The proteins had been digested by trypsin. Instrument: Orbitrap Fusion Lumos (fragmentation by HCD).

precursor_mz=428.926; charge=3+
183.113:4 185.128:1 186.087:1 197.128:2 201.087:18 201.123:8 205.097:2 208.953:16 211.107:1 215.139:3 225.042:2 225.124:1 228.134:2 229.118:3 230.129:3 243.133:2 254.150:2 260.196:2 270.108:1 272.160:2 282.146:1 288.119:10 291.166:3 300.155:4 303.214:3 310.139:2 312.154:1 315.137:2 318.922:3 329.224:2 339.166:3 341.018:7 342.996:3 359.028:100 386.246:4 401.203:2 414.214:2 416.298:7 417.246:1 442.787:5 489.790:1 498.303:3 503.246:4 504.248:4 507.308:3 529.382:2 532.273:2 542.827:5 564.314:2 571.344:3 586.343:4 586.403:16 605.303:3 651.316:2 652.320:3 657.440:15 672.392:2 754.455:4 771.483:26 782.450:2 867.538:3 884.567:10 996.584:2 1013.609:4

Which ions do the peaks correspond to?
m/z 183.113: b(2)-H2O
m/z 201.123: b(2)
m/z 254.150: b(3)-H2O
m/z 270.108: SAE-H2O internal
m/z 272.160: b(3)
m/z 288.119: SAE internal
m/z 303.214: y(2)
m/z 329.224: y(6)++
m/z 386.246: y(7)++
m/z 401.203: b(4)
m/z 416.298: y(3)
m/z 442.787: y(8)++
m/z 498.303: y(9)-H2O++
m/z 507.308: y(9)++
m/z 529.382: y(4)
m/z 542.827: y(10)++
m/z 586.343: y(11)++
m/z 586.403: y(5)
m/z 657.440: y(6)
m/z 754.455: y(7)-NH3
m/z 771.483: y(7)
m/z 867.538: y(8)-NH3
m/z 884.567: y(8)
m/z 996.584: y(9)-NH3
m/z 1013.609: y(9)

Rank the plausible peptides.
LSAELNAGILKR
Match confidence: high

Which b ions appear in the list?
b2, b3 and b4.

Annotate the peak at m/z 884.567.
The peak at m/z 884.567 is y(8): the last 8 residues (LNAGILKR), charge 1+.

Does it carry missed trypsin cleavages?
1; cleavage was missed after K11.

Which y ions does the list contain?
y2, y3, y4, y5, y6, y7, y8, y9, y10 and y11.